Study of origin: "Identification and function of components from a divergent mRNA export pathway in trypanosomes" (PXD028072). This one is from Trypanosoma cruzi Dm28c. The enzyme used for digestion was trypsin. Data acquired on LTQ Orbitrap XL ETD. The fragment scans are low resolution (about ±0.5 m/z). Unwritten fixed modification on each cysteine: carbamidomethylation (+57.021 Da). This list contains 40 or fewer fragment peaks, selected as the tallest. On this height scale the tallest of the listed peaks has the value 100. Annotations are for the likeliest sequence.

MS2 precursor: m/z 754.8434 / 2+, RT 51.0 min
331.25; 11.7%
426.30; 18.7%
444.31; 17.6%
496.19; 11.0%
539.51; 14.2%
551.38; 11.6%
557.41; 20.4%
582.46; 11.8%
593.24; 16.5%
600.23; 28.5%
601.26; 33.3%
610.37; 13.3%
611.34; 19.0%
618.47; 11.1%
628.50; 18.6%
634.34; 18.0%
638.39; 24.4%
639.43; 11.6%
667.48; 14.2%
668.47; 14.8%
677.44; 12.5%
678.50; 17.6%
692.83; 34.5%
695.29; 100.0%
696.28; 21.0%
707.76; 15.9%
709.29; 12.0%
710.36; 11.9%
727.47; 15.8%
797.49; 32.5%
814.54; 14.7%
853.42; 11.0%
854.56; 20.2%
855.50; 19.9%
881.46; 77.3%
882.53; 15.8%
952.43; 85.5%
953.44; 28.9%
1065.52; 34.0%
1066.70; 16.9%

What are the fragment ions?
695.29 y6
952.43 y8
881.46 y7
1065.52 y9
797.49 b7-NH3
953.44 y8 iso1
638.39 y5
696.28 y6 iso1
557.41 b5
854.56 b8-NH3
611.34 b6-NH3
426.30 b4-H2O
628.50 b6
444.31 b4
1066.70 y9 iso1
882.53 y7 iso1
814.54 b7
610.37 b6-H2O
331.25 b3
551.38 y4
639.43 y5 iso1
853.42 b8-H2O

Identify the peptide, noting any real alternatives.
DNTLIAWGSNM[Oxidation]DR (0.99)